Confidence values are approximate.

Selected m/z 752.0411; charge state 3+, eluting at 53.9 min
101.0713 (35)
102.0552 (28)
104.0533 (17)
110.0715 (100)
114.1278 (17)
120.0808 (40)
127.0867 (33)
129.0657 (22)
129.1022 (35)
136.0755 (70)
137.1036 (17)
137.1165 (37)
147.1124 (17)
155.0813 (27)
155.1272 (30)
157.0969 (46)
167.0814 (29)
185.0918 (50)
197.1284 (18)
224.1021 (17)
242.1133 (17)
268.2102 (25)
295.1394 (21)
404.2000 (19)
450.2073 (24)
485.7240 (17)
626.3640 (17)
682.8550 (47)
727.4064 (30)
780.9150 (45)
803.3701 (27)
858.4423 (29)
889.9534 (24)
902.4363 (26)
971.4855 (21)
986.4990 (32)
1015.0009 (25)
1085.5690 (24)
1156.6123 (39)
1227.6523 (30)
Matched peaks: {"y1 +K[+8.0142]": 155.1272, "y2 +L": 268.2102, "y5 +TEQ": 626.3640, "y6 +T": 727.4064, "y7 +M": 858.4423, "y8 +Q": 986.4990, "y9 +V": 1085.5690, "y10 +A": 1156.6123, "y11 +A": 1227.6523, "y12++ +H": 682.8550, "y14++ +PV": 780.9150, "y16++ +SM": 889.9534, "y17++ +Y": 971.4855, "y18++ +S": 1015.0009, "b2 +AG": 129.0657, "y1-H2O": 137.1165, "b4-H2O": 295.1394, "a2": 101.0713, "int. GP-CO": 127.0867, "int. GP": 155.0813, "int. PS-CO": 157.0969, "int. PS-H2O": 167.0814, "int. PS": 185.0918, "int. PV": 197.1284, "int. GPS-H2O": 224.1021, "int. GPS": 242.1133, "imm E": 102.0552, "imm M": 104.0533, "imm H": 110.0715, "imm Y": 136.0755}
Candidate: AGPSYSMPVHAAVQMTTEQLK[+8.0142]
Assignment confidence: very strong
Next best: none
Modifications: a heavy SILAC label on K21
Chemical formula: C91[13C]6H156N24[15N]2O31S2
Calculated monoisotopic mass: 2253.1013 Da
Intensity explained: 81%
Cleavages seen: 15 of 20
Measured neutral mass: 2253.101 Da
Order not fixed by the main ion series: A1-G2, S6-M7, P8-V9, T17-Q19

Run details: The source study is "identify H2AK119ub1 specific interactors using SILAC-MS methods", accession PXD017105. Sample from Homo sapiens. Conditions of this sample: strain: HEK293T; material: nuclear extract pull-down; extract: mononucleosome pull-down, in-gel digest; bait: H2AK119ub1 mononucleosome and unmodified H2A mononucleosome mixed. Digestion of the proteins employed trypsin. Fragmentation: HCD; instrument: Q Exactive.